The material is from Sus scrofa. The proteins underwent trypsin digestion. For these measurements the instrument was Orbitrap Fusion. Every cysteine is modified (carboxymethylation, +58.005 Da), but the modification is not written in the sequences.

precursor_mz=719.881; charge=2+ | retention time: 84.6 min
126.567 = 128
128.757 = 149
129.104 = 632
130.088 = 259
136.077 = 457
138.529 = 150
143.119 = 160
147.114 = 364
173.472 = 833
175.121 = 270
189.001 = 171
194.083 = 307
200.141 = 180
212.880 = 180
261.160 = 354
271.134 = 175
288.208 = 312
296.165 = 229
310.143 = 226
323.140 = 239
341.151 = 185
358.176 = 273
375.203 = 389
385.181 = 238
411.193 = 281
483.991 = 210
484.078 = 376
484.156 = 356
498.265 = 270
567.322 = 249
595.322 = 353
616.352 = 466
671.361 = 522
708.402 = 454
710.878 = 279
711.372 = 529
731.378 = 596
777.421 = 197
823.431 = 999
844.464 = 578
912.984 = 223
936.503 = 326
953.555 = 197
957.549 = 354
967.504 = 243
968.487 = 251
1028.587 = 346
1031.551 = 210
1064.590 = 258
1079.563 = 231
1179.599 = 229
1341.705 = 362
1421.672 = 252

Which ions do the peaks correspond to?
b8	823.43
y1-H2O	129.10
y6	731.38
y7	844.46
precursor-NH3^2	711.37
y12^2	671.36
y5	616.35
b7	708.40
y3	375.20
y1	147.11
y2	261.16
y8	957.55
b6	595.32
y9	1028.59
b4	411.19
precursor-H2O^2	710.88
y3-NH3	358.18
PDTAL internal	498.27
y1-NH3	130.09
a6	567.32
b3	310.14

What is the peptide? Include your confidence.
1. PPDTALLDLQNNK - 0.99

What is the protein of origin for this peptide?
Decorin (DCN, Q9XSD9), residues 81 to 93 (other genes whose proteins hold it: 7).